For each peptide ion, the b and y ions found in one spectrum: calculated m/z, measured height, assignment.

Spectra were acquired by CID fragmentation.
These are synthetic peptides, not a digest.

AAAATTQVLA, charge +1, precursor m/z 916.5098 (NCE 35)
• 386.203 → 1 b5
• 430.266 → 2 y4
• 487.251 → 1 b6
• 531.314 → 2 y5
• 615.310 → 13 b7
• 632.361 → 2 y6
• 703.398 → 2 y7
• 714.378 → 70 b8
• 774.436 → 4 y8
• 827.462 → 100 b9
• 845.473 → 4 y9

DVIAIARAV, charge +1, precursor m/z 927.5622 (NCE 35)
• 328.187 → 5 b3
• 399.224 → 16 b4
• 416.262 → 2 y4
• 512.308 → 6 b5
• 529.346 → 2 y5
• 583.345 → 4 b6
• 600.383 → 2 y6
• 713.467 → 30 y7
• 739.446 → 32 b7
• 810.483 → 21 b8
• 812.535 → 100 y8

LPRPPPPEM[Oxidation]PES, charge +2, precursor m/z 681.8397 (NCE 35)
• 332.145 → 41 y3
• 367.245 → 13 b3
• 442.753 → 3 b8 2+
• 464.298 → 5 b4
• 479.181 → 10 y4
• 516.271 → 23 b9 2+
• 561.351 → 3 b5
• 564.797 → 5 b10 2+
• 576.771 → 4 y10 2+
• 608.223 → 3 y5
• 625.298 → 31 y11 2+
• 629.318 → 78 b11 2+
• 658.404 → 7 b6
• 705.276 → 4 y6
• 802.329 → 6 y7
• 884.499 → 17 b8
• 899.382 → 4 y8
• 996.434 → 27 y9
• 1031.534 → 100 b9
• 1152.535 → 3 y10

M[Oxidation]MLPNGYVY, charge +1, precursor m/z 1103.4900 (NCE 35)
• 392.167 → 2 b3
• 603.263 → 3 b5
• 660.284 → 4 b6
• 712.330 → 58 y6
• 823.348 → 36 b7
• 825.414 → 35 y7
• 922.416 → 100 b8

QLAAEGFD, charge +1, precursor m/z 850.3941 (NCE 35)
• 281.113 → 3 y2
• 313.187 → 5 b3
• 338.135 → 4 y3
• 384.224 → 9 b4
• 467.177 → 22 y4
• 513.267 → 36 b5
• 538.214 → 33 y5
• 570.288 → 18 b6
• 609.251 → 37 y6
• 717.357 → 100 b7
• 722.336 → 2 y7